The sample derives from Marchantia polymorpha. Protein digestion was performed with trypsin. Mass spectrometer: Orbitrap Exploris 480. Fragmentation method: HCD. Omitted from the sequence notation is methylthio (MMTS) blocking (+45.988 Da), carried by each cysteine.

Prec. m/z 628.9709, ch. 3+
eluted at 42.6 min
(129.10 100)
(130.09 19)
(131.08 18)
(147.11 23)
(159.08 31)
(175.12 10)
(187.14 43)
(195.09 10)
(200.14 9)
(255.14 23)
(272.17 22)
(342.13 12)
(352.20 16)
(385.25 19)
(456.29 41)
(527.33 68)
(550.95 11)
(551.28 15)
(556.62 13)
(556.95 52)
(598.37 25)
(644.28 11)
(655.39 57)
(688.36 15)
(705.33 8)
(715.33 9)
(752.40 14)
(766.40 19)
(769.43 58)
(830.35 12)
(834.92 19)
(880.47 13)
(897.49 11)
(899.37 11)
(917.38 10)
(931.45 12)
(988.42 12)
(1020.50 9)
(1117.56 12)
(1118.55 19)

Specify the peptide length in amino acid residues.
Residues: 19.

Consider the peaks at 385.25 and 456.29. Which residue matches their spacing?
The step is 71.04; alanine (A) has residue mass 71.04 and matches it.

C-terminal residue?
Arginine (R)

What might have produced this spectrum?
1. TGN[Deamidated]SKPEDSAQNGAAALPR, probability 0.90

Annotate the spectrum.
  175.12 y1
  272.17 y2
  385.25 y3
  456.29 y4
  527.33 y5
  598.37 y6
  655.39 y7
  769.43 y8
  897.49 y9
  159.08 b2
  715.33 b7
  830.35 b8
  917.38 b9
  988.42 b10
  644.28 b13++
  255.14 y2-NH3
  752.40 y8-NH3
  880.47 y9-NH3
  899.37 b9-H2O
  131.08 a2
  342.13 int(PED)